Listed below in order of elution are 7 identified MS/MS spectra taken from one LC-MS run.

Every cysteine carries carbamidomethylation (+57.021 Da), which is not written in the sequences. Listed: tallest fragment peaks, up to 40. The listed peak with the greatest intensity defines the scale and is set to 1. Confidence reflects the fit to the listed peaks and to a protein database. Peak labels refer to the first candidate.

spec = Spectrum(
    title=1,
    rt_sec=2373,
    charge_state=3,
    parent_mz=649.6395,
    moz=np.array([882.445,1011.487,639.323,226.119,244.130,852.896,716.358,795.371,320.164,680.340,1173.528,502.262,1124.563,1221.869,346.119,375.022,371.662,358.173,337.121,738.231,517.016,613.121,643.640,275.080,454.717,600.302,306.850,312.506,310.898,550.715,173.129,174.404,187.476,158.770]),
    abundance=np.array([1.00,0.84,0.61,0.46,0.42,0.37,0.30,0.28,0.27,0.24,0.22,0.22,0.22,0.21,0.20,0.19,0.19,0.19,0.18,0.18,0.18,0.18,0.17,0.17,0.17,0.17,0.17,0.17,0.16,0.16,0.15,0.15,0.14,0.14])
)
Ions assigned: 882.445 -> y9 | 1011.487 -> y10 | 639.323 -> y6 | 226.119 -> b2-H2O | 244.130 -> b2 | 795.371 -> y15^2+ | 320.164 -> y6^2+ | 502.262 -> y5 | 1124.563 -> y11 | 346.119 -> int NCA | 358.173 -> b3 | 643.640 -> prec-H2O^3+ | 275.080 -> int NC
Leading candidate: DKNCAFSIEGSVHNSGPK - fairly high, 90%

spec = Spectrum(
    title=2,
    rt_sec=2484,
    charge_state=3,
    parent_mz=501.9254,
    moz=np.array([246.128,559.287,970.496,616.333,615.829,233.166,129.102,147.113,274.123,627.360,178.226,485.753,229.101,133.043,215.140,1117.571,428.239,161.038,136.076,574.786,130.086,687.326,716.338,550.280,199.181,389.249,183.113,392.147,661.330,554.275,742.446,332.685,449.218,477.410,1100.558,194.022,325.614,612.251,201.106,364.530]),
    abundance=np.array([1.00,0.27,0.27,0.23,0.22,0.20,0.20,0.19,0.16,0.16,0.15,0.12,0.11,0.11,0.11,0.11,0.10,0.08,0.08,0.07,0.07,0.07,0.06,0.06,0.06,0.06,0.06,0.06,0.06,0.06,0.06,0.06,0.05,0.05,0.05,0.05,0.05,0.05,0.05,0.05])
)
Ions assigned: 246.128 -> a2 | 559.287 -> y9^2+ | 970.496 -> y8 | 616.333 -> y10^2+ iso1 | 615.829 -> y10^2+ | 129.102 -> y1-H2O | 147.113 -> y1 | 274.123 -> b2 | 627.360 -> y5 | 485.753 -> y8^2+ | 133.043 -> a1 | 1117.571 -> y9 | 428.239 -> y7^2+ | 130.086 -> y1-NH3 | 550.280 -> y9-H2O^2+ | 389.249 -> y3 | 392.147 -> int FDE
Leading candidate: CIIFDEVHTNKK - high, 99%

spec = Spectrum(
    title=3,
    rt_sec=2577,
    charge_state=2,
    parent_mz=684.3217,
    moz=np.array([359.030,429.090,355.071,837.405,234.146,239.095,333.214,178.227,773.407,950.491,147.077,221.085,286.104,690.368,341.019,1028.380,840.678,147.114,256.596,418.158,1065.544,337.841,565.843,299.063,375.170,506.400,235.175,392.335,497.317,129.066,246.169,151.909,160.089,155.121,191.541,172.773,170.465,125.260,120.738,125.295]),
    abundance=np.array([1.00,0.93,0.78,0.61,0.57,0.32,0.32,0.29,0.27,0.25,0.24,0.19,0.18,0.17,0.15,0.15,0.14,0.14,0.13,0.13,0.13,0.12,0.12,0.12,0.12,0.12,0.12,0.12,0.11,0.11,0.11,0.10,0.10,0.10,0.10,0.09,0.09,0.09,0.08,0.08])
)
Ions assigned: 837.405 -> y7 | 234.146 -> y2 | 333.214 -> y3 | 773.407 -> y7-CH4SO | 950.491 -> y8 | 147.077 -> a2 | 286.104 -> b3-H2O | 690.368 -> y6 | 147.114 -> y1 | 418.158 -> b4 | 375.170 -> int NLM[Oxidation]
Leading candidate: SSENLM[Oxidation]DEIVSK - high, 99%

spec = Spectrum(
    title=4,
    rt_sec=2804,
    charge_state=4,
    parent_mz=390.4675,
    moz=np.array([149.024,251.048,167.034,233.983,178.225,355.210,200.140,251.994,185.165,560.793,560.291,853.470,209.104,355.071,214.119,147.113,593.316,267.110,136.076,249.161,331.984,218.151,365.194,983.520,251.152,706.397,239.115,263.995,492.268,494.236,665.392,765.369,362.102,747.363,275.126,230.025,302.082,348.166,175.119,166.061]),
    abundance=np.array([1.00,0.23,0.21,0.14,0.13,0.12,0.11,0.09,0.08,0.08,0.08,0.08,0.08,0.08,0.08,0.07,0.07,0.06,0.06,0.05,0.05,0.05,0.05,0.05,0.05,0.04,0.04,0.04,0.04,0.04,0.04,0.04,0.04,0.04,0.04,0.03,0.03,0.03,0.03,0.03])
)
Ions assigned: 355.210 -> y3 | 200.140 -> y2-H2O | 185.165 -> a2 | 560.793 -> y9^2+ iso1 | 560.291 -> y9^2+ | 147.113 -> y1 | 593.316 -> y5 | 218.151 -> y2 | 706.397 -> b6 | 492.268 -> y4
Leading candidate: IVNIHEFLTHHAK - high, 99%

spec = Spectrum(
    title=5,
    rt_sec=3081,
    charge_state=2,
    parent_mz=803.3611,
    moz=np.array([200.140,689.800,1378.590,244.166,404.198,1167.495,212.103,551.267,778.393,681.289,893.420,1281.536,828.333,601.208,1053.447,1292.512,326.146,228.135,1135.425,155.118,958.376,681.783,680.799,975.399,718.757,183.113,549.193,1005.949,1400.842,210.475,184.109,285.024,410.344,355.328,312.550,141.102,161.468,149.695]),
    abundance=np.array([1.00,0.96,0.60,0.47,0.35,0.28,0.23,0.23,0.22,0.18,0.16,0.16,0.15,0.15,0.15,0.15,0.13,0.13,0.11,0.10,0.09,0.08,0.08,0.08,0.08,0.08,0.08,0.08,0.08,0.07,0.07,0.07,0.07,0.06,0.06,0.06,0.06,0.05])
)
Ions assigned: 200.140 -> a2 | 689.800 -> y11^2+ | 1378.590 -> y11 | 244.166 -> y2 | 404.198 -> y3 | 1167.495 -> y9 | 212.103 -> int PN | 551.267 -> y4 | 778.393 -> y6 | 681.289 -> y11-NH3^2+ | 893.420 -> y7 | 1281.536 -> y10 | 828.333 -> b7 | 601.208 -> int PNNCD | 1053.447 -> y8 | 326.146 -> int PNN | 228.135 -> b2 | 680.799 -> y11-H2O^2+ | 184.109 -> int PN-CO
Leading candidate: NIPNNCDNIFCPK - high, 99%

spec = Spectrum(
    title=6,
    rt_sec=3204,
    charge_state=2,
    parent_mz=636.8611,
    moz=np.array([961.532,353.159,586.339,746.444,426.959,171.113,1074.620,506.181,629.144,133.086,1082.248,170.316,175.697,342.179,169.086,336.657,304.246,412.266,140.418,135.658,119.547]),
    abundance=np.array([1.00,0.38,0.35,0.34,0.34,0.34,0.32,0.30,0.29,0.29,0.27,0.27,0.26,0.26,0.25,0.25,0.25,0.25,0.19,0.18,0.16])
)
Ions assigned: 961.532 -> y9 | 586.339 -> y11^2+ | 746.444 -> y7 | 171.113 -> a2 | 1074.620 -> y10
Leading candidate: TPISQATNILSK - fairly high, 90%

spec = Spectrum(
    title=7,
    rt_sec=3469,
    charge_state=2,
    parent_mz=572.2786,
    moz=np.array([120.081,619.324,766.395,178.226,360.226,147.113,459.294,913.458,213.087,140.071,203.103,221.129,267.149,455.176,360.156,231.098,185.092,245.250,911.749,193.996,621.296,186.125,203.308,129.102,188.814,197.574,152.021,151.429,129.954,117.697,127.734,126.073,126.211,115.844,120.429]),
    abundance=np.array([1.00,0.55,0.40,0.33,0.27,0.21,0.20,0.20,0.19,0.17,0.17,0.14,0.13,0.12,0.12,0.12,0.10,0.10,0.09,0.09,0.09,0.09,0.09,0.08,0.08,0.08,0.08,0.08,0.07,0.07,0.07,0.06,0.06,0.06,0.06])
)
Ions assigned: 120.081 -> Imm-F | 619.324 -> y5 | 766.395 -> y6 | 360.226 -> y3 | 147.113 -> y1 | 459.294 -> y4 | 913.458 -> y7 | 213.087 -> b2-H2O | 203.103 -> a2 | 455.176 -> int FFC | 360.156 -> b3-H2O | 231.098 -> b2 | 129.102 -> y1-H2O
Leading candidate: ETFFCVNVK - high, 99%

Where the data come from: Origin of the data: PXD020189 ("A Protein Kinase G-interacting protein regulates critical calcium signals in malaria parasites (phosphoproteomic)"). Organism of origin: Plasmodium berghei ANKA. Proteolysis: trypsin. These spectra were measured on Orbitrap Fusion Lumos.